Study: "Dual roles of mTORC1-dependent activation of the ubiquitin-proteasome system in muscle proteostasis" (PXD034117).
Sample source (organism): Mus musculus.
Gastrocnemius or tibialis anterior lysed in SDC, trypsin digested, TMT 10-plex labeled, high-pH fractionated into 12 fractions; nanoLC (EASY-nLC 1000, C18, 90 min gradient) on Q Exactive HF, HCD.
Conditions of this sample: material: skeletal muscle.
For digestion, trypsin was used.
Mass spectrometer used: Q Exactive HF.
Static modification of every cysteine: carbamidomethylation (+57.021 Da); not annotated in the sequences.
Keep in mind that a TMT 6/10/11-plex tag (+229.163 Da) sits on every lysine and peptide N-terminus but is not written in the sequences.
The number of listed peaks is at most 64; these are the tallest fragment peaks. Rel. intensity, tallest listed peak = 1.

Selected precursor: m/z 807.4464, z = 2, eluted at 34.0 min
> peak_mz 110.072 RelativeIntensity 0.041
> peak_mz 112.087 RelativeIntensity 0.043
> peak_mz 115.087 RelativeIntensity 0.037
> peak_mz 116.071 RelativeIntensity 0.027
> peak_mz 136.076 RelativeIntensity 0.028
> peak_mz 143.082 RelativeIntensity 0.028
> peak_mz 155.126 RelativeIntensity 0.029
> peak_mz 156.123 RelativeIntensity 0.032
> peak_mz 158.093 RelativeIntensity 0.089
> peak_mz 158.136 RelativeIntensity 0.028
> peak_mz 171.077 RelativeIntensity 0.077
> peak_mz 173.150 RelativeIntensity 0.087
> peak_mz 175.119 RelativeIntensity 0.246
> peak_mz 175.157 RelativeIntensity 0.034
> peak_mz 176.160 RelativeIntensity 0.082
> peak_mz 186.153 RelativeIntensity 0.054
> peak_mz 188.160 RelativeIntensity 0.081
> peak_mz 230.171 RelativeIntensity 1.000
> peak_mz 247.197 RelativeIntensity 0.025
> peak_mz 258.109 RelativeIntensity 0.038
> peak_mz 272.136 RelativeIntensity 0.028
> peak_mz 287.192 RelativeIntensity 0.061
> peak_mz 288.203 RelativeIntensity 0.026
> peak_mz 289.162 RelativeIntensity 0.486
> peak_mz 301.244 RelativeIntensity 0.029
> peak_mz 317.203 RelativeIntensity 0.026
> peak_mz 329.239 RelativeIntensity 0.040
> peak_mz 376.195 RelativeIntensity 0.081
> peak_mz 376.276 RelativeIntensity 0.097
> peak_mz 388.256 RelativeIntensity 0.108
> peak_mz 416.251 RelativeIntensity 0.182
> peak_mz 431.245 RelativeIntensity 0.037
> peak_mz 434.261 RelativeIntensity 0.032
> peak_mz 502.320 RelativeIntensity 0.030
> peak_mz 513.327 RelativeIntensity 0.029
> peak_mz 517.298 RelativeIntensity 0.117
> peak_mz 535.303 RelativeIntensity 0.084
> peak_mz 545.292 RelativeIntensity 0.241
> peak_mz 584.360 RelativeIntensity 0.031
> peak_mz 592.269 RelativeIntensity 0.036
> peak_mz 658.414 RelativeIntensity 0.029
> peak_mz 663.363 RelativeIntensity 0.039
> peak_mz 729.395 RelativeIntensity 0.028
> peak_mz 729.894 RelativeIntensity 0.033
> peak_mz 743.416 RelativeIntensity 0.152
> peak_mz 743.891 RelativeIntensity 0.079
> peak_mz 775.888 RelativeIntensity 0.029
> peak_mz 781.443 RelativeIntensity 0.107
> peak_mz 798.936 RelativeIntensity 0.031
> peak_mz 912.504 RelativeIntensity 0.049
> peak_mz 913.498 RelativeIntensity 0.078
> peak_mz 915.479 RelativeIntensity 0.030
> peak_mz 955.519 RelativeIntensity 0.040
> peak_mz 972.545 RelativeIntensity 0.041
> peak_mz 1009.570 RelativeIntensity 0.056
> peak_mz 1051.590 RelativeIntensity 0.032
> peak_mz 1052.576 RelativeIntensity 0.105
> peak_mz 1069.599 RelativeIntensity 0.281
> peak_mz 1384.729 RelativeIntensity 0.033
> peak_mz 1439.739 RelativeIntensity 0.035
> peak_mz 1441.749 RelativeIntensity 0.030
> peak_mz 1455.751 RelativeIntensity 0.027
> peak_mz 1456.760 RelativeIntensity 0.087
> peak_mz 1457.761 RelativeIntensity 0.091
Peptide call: WEPPKNDGGR (secure)
Modified residues: only the fixed ones; Chemical formula: C66[13C]8H114N18[15N]2O20; Calculated monoisotopic mass: 1612.8727 Da; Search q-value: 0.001; Protein match: Titin (Ttn, A2ASS6); Protein positions: 15993-16002; Observed mass: 1612.878 Da; Residues whose order the peaks leave open: P4-D7
Peak assignments:
> peak_mz 110.072 RelativeIntensity 0.041 ann unknown
> peak_mz 112.087 RelativeIntensity 0.043 ann imm R-NH3
> peak_mz 115.087 RelativeIntensity 0.037 ann unknown
> peak_mz 116.071 RelativeIntensity 0.027 ann unknown
> peak_mz 136.076 RelativeIntensity 0.028 ann unknown
> peak_mz 143.082 RelativeIntensity 0.028 ann unknown
> peak_mz 155.126 RelativeIntensity 0.029 ann unknown
> peak_mz 156.123 RelativeIntensity 0.032 ann unknown
> peak_mz 158.093 RelativeIntensity 0.089 ann y1-NH3
> peak_mz 158.136 RelativeIntensity 0.028 ann unknown
> peak_mz 171.077 RelativeIntensity 0.077 ann unknown
> peak_mz 173.150 RelativeIntensity 0.087 ann unknown
> peak_mz 175.119 RelativeIntensity 0.246 ann y1
> peak_mz 175.157 RelativeIntensity 0.034 ann unknown
> peak_mz 176.160 RelativeIntensity 0.082 ann unknown
> peak_mz 186.153 RelativeIntensity 0.054 ann unknown
> peak_mz 188.160 RelativeIntensity 0.081 ann unknown
> peak_mz 230.171 RelativeIntensity 1.000 ann intact tag
> peak_mz 247.197 RelativeIntensity 0.025 ann unknown
> peak_mz 258.109 RelativeIntensity 0.038 ann unknown
> peak_mz 272.136 RelativeIntensity 0.028 ann y3-NH3
> peak_mz 287.192 RelativeIntensity 0.061 ann unknown
> peak_mz 288.203 RelativeIntensity 0.026 ann unknown
> peak_mz 289.162 RelativeIntensity 0.486 ann y3
> peak_mz 301.244 RelativeIntensity 0.029 ann unknown
> peak_mz 317.203 RelativeIntensity 0.026 ann unknown
> peak_mz 329.239 RelativeIntensity 0.040 ann unknown
> peak_mz 376.195 RelativeIntensity 0.081 ann unknown
> peak_mz 376.276 RelativeIntensity 0.097 ann unknown
> peak_mz 388.256 RelativeIntensity 0.108 ann a1
> peak_mz 416.251 RelativeIntensity 0.182 ann b1
> peak_mz 431.245 RelativeIntensity 0.037 ann unknown
> peak_mz 434.261 RelativeIntensity 0.032 ann unknown
> peak_mz 502.320 RelativeIntensity 0.030 ann unknown
> peak_mz 513.327 RelativeIntensity 0.029 ann unknown
> peak_mz 517.298 RelativeIntensity 0.117 ann a2
> peak_mz 535.303 RelativeIntensity 0.084 ann y8 2+
> peak_mz 545.292 RelativeIntensity 0.241 ann b2
> peak_mz 584.360 RelativeIntensity 0.031 ann unknown
> peak_mz 592.269 RelativeIntensity 0.036 ann unknown
> peak_mz 658.414 RelativeIntensity 0.029 ann unknown
> peak_mz 663.363 RelativeIntensity 0.039 ann b7 2+
> peak_mz 729.395 RelativeIntensity 0.028 ann unknown
> peak_mz 729.894 RelativeIntensity 0.033 ann unknown
> peak_mz 743.416 RelativeIntensity 0.152 ann unknown
> peak_mz 743.891 RelativeIntensity 0.079 ann unknown
> peak_mz 775.888 RelativeIntensity 0.029 ann unknown
> peak_mz 781.443 RelativeIntensity 0.107 ann internal PPKND
> peak_mz 798.936 RelativeIntensity 0.031 ann precursor-NH3 2+
> peak_mz 912.504 RelativeIntensity 0.049 ann unknown
> peak_mz 913.498 RelativeIntensity 0.078 ann unknown
> peak_mz 915.479 RelativeIntensity 0.030 ann unknown
> peak_mz 955.519 RelativeIntensity 0.040 ann y7-NH3
> peak_mz 972.545 RelativeIntensity 0.041 ann y7
> peak_mz 1009.570 RelativeIntensity 0.056 ann unknown
> peak_mz 1051.590 RelativeIntensity 0.032 ann y8-H2O
> peak_mz 1052.576 RelativeIntensity 0.105 ann y8-NH3
> peak_mz 1069.599 RelativeIntensity 0.281 ann y8
> peak_mz 1384.729 RelativeIntensity 0.033 ann unknown
> peak_mz 1439.739 RelativeIntensity 0.035 ann unknown
> peak_mz 1441.749 RelativeIntensity 0.030 ann unknown
> peak_mz 1455.751 RelativeIntensity 0.027 ann unknown
> peak_mz 1456.760 RelativeIntensity 0.087 ann unknown
> peak_mz 1457.761 RelativeIntensity 0.091 ann unknown